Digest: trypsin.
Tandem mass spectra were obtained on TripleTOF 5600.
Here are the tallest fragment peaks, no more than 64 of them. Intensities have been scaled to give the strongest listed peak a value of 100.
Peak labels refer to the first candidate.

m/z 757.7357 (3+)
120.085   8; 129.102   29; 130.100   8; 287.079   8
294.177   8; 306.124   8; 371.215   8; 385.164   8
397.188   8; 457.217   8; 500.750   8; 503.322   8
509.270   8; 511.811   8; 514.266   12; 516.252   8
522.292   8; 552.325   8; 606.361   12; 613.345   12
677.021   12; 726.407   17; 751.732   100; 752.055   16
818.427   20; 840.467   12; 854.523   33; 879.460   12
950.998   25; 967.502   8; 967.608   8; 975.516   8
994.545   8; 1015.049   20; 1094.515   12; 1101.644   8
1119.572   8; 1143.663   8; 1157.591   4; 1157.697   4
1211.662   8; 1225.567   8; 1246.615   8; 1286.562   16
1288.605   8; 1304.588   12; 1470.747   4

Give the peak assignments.
m/z 129.10: y1-H2O
m/z 294.18: y2
m/z 514.27: y4
m/z 613.35: y5
m/z 726.41: y6
m/z 751.73: parent-H2O 3+
m/z 752.06: parent-NH3 3+
m/z 854.52: y7
m/z 879.46: b15 2+
m/z 951.00: y16 2+
m/z 967.61: y8
m/z 1015.05: y17 2+
m/z 1211.66: y10
m/z 1304.59: b11

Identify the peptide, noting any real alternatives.
ELKGFENIEEDIKLVGYFK (confidence 99%)

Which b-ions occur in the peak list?
b11 and b15.